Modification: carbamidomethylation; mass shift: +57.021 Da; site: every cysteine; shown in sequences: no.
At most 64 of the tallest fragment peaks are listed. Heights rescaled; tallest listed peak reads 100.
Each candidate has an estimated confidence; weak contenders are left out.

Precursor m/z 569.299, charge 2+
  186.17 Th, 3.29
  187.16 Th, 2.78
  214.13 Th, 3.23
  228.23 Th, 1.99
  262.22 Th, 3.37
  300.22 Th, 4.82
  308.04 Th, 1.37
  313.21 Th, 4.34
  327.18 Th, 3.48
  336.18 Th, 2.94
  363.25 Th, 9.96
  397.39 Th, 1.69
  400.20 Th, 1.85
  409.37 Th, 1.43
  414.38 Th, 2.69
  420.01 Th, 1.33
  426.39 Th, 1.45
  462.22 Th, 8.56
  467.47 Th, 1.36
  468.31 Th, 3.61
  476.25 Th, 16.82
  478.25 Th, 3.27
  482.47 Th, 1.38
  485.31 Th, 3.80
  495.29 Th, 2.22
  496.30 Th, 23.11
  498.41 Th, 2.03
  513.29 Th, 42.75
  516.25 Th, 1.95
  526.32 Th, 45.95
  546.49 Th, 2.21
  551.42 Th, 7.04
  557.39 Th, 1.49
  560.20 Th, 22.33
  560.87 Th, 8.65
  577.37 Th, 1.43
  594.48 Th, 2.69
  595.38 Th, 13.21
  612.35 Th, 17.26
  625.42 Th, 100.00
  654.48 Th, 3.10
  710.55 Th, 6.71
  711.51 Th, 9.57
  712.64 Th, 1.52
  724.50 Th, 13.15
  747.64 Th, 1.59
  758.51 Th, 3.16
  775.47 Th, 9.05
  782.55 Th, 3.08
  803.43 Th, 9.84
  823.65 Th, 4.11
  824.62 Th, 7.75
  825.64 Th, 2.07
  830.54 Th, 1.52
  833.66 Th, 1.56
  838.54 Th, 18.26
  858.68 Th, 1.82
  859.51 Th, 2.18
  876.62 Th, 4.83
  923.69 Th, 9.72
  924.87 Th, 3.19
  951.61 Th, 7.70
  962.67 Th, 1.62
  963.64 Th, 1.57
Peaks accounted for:
187.16,b2+
262.22,y2+
300.22,b3+
313.21,y5++
363.25,y3+
414.38,b4+
476.25,y8++
485.31,a5+
495.29,b5-H2O+
496.30,b5-NH3+
513.29,b5+
526.32,y4+
560.20,prec-H2O++
594.48,b6-H2O+
595.38,b6-NH3+
612.35,b6+
625.42,y5+
724.50,y6+
758.51,b7-NH3+
775.47,b7+
838.54,y7+
859.51,b8-NH3+
876.62,b8+
951.61,y8+
Top hit: GELNVVYTSR
Estimated confidence: secure
Modified residues: none; Elemental formula: C49H80N14O17; Calculated mass: 1136.5826 Da; Explained intensity: 73%; Cleavages seen: 7 of 9; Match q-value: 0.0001; Organism: Bacillus subtilis

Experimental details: Taxon: Bacillus subtilis subsp. subtilis str. 168. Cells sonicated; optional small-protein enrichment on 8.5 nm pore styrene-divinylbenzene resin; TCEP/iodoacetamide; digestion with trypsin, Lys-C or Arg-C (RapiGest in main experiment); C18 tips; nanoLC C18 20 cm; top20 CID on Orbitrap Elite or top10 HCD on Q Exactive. Experimental condition: strain: 168 trp+; material: cells; extract: trypsin digest; method: LTQ Orbitrap Elite, CID. The digest was prepared with trypsin. Peptide fragmentation: CID. Expect fragment mass errors of up to 0.5 m/z.